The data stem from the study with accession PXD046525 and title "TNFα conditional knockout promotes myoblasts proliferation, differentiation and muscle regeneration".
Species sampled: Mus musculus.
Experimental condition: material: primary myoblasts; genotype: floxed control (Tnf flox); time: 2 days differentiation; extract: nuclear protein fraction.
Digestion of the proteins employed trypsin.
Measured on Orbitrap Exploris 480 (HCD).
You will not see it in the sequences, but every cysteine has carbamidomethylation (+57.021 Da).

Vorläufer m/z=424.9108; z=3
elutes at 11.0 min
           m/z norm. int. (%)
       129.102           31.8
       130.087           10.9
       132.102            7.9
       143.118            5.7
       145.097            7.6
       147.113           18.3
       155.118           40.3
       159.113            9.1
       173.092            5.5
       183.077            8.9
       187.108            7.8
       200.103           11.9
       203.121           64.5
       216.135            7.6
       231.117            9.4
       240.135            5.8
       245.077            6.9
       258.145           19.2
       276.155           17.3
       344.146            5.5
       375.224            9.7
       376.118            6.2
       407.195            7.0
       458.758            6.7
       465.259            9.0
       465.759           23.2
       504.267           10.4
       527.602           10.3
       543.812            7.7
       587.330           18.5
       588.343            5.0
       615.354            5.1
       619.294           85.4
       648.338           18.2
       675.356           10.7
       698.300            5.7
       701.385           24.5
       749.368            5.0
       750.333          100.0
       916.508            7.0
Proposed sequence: VSGISKPQTVEK (prob. 0.99)
Modifications: none | Chemical formula: C55H97N15O19 | Precursor error: +1.6 ppm | Explained intensity: 29% | Bond coverage: 7 of 11 | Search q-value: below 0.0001 | From protein: Cytospin-A (Specc1l, Q2KN98) | Location: 14-25 | Organism: Mus musculus | Precursor neutral mass: 1271.711 Da | Stretches of unproven order: G3-I4, S5-K6, P7-T9
Fragment annotation: 129.10 (y1-H2O), 130.09 (y1-NH3), 147.11 (y1), 159.11 (a2), 187.11 (b2), 216.14 (a3), 258.15 (y2-H2O), 276.16 (y2), 375.22 (y3), 458.76 (y8^2), 543.81 (y10^2), 587.33 (y11^2), 701.39 (y6), 916.51 (y8)